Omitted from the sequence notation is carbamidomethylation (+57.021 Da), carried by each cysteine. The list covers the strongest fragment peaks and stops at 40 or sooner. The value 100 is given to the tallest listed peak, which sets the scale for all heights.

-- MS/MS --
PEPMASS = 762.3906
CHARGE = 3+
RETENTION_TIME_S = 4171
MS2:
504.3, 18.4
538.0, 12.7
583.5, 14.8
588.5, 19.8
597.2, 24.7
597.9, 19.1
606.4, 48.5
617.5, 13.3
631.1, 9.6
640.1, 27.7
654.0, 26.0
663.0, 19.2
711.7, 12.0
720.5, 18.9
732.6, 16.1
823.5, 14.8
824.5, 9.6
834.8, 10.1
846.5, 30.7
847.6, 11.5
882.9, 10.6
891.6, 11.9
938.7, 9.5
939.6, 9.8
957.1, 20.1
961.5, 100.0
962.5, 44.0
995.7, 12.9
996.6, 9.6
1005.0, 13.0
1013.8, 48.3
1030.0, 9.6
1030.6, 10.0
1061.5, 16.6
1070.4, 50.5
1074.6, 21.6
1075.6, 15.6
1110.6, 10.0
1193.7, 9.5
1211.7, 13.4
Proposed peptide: AKPHENFNSDSLVNDIMLLK (high)
Formula: C100H161N27O32S
Monoisotopic mass: 2284.1522 Da
Precursor mass error: -1.0 ppm
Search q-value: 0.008
Residues whose order the peaks leave open: A1-S9, D10-V13
What each peak is:
ion	m/z
b19^2	1070.4
b18^2	1013.8
y7	846.5
b17^2	957.1
b13^2	720.5
y4	504.3
y6	732.6
y5	617.5
b16^2	891.6
y7+i	847.6
b15^2	834.8
y11^2	631.1

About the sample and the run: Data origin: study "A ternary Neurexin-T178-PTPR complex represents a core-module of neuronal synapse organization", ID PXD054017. Species in the dataset: Mus musculus and Rattus norvegicus. The sample: material: brain membrane fraction; treatment: affinity purification with anti-TAFA1; method: Orbitrap Elite, CID top10. Proteins were proteolysed with trypsin. MS2 fragmentation method: CID. Fragments were measured at unit resolution, so match them within 0.5 m/z.